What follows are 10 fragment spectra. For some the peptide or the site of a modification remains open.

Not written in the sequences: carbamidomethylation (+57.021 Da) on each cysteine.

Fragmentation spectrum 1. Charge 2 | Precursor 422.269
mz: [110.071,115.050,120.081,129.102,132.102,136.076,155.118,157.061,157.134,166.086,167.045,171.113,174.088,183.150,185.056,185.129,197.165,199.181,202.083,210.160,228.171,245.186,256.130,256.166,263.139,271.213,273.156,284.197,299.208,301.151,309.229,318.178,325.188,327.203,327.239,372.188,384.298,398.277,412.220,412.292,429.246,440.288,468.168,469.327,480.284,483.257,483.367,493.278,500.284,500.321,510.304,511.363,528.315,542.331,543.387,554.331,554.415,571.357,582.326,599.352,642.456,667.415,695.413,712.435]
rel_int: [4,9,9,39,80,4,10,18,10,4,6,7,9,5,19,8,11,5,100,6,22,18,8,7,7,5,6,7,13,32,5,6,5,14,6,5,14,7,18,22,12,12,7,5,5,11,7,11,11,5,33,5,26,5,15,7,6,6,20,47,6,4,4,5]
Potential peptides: {"SNVKVALL": "95%"}
Peak annotations:
  132.10 y1
  157.13 int. AL-28
  171.11 int. VA
  174.09 a2
  185.06 b2-17
  185.13 int. AL
  202.08 b2
  228.17 int. VK
  245.19 y2
  273.16 a3
  284.20 int. VAL
  299.21 int. KVA
  301.15 b3
  327.24 int. VKV
  398.28 int. VKVA
  412.22 b4-17
  412.29 int. KVAL
  429.25 b4
  500.32 a5
  510.30 b5-18
  528.32 b5
  543.39 y5
  571.36 a6
  582.33 b6-17
  599.35 b6
  642.46 y6
  695.41 b7-17
  712.44 b7

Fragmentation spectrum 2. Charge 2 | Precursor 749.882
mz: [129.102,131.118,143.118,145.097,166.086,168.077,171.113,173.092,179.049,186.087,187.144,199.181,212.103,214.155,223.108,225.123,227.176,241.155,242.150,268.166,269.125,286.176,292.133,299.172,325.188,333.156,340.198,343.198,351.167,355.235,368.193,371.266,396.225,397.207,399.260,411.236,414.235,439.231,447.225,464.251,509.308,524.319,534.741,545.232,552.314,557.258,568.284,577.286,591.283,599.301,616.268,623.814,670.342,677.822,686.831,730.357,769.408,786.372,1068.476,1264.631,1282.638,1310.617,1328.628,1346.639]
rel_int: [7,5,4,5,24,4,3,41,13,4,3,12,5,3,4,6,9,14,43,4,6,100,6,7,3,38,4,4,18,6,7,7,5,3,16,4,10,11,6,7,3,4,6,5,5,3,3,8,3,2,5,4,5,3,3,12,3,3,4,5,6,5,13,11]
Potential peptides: no confident match

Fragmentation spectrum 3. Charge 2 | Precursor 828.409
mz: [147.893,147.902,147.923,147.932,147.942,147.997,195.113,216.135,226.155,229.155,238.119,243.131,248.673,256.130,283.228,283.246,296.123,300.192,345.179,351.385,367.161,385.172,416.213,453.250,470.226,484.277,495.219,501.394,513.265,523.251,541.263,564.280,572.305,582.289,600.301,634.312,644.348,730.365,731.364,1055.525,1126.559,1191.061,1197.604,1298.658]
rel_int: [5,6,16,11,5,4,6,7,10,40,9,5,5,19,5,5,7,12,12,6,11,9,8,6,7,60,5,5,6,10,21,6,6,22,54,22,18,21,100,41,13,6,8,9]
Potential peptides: unassigned

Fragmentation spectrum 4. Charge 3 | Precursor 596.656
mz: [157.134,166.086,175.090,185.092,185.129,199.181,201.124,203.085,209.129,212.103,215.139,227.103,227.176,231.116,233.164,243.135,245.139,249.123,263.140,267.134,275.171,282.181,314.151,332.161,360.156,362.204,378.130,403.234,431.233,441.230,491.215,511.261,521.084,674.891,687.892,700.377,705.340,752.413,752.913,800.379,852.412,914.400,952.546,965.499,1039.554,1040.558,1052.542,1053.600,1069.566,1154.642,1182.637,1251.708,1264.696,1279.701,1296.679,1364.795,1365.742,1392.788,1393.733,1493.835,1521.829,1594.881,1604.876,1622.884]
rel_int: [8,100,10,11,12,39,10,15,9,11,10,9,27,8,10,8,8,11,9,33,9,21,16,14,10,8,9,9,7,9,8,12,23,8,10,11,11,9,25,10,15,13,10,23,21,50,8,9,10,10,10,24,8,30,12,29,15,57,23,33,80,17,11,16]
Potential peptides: {"KPNTETELRPILETF": "90%"}
Peak annotations:
  166.09 y1
  209.13 b2-17
  249.12 y2-18
  267.13 y2
  687.89 b12-18^2+
  752.41 b13-18^2+
  800.38 b7
  1052.54 b9-17
  1069.57 b9
  1251.71 a11
  1279.70 b11
  1364.80 a12
  1392.79 b12
  1493.84 a13
  1521.83 b13
  1594.88 a14
  1604.88 b14-18
  1622.88 b14

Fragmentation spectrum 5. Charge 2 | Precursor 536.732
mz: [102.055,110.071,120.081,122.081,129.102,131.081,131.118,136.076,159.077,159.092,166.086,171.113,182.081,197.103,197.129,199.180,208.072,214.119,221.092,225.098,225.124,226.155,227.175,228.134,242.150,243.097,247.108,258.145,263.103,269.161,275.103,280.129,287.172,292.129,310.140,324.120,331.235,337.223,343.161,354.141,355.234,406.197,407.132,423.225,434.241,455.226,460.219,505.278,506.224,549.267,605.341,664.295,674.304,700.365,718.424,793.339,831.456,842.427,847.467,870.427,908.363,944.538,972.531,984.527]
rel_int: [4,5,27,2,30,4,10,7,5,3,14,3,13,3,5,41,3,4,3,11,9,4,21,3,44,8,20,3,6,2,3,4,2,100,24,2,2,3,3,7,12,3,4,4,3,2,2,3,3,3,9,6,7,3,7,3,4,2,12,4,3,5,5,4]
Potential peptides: {"GTKFDDENF": "90%"}
Peak annotations:
  102.06 imm(E)
  120.08 imm(F)
  131.08 a2
  159.08 b2
  166.09 y1
  263.10 y2-17
  269.16 b3-18
  280.13 y2
  287.17 b3
  434.24 b4
  549.27 b5
  664.30 b6
  793.34 b7

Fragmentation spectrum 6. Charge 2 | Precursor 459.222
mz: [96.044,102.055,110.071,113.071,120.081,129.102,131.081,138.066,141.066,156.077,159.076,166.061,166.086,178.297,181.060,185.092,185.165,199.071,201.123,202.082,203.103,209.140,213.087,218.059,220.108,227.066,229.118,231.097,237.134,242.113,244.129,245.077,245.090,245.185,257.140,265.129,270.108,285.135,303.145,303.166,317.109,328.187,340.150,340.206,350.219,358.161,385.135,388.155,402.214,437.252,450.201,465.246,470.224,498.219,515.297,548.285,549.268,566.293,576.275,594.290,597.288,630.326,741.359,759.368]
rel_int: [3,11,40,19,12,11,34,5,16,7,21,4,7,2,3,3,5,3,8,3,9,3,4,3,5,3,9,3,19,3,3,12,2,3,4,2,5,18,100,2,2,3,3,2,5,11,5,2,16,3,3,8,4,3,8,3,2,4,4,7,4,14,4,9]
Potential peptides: {"GTEDLVHF": "98%"}
Peak annotations:
  102.06 imm(E)
  110.07 imm(H)
  120.08 imm(F)
  131.08 a2
  141.07 b2-18
  159.08 b2
  166.09 y1
  201.12 int. DL-28
  203.10 int. TE-28
  209.14 int. VH-28
  213.09 int. TE-18
  227.07 int. ED-18
  229.12 int. DL
  231.10 int. TE
  237.13 int. VH
  245.08 int. ED
  270.11 b3-18
  285.14 y2-18
  303.15 y2
  328.19 int. DLV
  340.15 int. EDL-18
  350.22 int. LVH
  358.16 int. EDL
  385.14 b4-18
  402.21 y3
  465.25 int. DLVH
  498.22 b5-18
  515.30 y4
  597.29 b6-18
  630.33 y5
  741.36 y6-18
  759.37 y6

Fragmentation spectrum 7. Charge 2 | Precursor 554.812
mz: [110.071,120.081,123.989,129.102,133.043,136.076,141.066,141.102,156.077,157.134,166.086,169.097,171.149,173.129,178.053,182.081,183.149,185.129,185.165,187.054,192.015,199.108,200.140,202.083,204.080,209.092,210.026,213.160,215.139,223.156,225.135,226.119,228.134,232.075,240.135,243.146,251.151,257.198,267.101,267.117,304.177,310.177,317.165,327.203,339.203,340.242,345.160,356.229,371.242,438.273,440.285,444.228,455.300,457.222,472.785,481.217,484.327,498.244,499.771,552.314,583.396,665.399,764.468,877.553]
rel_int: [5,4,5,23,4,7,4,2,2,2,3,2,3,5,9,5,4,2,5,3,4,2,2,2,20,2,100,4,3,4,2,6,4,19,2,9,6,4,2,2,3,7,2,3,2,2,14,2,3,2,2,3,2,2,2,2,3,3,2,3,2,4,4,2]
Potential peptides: {"CAIVINKKY": "99%"}
Peak annotations:
  133.04 a1
  136.08 imm(Y)
  182.08 y1
  204.08 a2
  232.08 b2
  310.18 y2
  317.17 a3
  327.20 int. VIN
  345.16 b3
  356.23 int. INK
  371.24 int. NKK
  438.27 y3
  440.29 int. IVIN
  444.23 b4
  455.30 int. VINK
  484.33 int. INKK
  552.31 y4
  665.40 y5
  764.47 y6
  877.55 y7

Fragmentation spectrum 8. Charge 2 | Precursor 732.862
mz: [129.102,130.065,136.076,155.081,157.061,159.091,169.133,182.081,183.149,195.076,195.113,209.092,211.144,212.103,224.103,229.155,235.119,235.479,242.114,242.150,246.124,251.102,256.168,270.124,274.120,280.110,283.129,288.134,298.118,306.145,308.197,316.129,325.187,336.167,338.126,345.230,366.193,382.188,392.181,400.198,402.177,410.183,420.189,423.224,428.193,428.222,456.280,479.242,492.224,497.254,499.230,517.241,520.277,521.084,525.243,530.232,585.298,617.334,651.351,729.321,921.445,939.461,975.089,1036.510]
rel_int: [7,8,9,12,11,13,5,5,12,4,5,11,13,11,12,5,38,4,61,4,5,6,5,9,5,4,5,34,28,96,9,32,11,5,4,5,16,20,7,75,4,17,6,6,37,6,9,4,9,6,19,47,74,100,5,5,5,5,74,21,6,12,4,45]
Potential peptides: {"EWLPPLPDPHTY": "99%"}
Peak annotations:
  136.08 imm(Y)
  159.09 imm(W)
  182.08 y1
  283.13 y2
  288.13 a2
  298.12 b2-18
  308.20 int. LPP
  316.13 b2
  336.17 int. PHT
  402.18 y3-18
  420.19 y3
  423.22 int. PLPD
  499.23 y4-18
  517.24 y4
  520.28 int. PPLPD
  729.32 y6
  921.45 y8-18
  939.46 y8
  1036.51 y9

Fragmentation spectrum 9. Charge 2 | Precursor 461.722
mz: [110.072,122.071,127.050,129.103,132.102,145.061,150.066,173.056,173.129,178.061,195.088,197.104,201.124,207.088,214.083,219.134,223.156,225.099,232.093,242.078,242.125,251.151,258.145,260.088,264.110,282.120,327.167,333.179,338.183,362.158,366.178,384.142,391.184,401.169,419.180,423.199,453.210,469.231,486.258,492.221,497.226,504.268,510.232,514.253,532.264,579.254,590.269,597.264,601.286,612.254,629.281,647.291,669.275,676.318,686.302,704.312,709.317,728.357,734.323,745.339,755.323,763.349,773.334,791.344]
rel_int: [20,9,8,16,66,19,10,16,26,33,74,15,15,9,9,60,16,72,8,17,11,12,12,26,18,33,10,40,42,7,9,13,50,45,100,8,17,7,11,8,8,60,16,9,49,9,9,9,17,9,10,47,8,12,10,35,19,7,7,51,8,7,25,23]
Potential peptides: {"TTSEDLGSI": "75%"}
Peak annotations:
  132.10 y1
  201.12 y2-18
  219.13 y2
  258.15 y3-18
  391.18 a4
  401.17 b4-18
  419.18 b4
  453.21 precursor-17^2+
  486.26 y5-18
  504.27 y5
  629.28 b6-18
  647.29 b6
  676.32 a7
  686.30 b7-18
  704.31 b7
  763.35 a8
  773.33 b8-18
  791.34 b8

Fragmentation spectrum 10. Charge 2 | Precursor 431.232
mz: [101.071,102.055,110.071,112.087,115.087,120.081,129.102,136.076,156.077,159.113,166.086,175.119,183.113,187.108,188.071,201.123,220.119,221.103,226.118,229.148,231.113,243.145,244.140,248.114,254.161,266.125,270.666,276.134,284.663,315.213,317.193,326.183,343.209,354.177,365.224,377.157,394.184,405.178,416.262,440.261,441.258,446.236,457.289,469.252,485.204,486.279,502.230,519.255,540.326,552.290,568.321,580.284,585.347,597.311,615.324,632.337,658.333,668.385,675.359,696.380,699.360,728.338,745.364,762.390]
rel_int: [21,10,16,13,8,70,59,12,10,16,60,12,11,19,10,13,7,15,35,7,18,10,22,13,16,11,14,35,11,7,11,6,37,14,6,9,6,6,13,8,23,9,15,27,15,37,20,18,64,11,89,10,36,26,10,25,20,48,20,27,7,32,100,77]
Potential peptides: {"VSRPQQF": "95%"}
Peak annotations:
  101.07 imm(Q)
  112.09 imm(R-17)
  120.08 imm(F)
  159.11 a2
  166.09 y1
  187.11 b2
  226.12 int. PQ
  244.14 int. SR
  254.16 int. RP
  276.13 y2-18
  284.66 b5^2+
  315.21 a3
  326.18 b3-17
  343.21 b3
  354.18 int. PQQ
  405.18 y3-17
  440.26 b4
  469.25 int. SRPQ
  502.23 y4-17
  519.26 y4
  540.33 a5
  568.32 b5
  658.33 y5-17
  668.39 a6
  675.36 y5
  696.38 b6
  745.36 y6-17
  762.39 y6

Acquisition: The sample was sourced from Caenorhabditis elegans. Cleaved with chymotrypsin.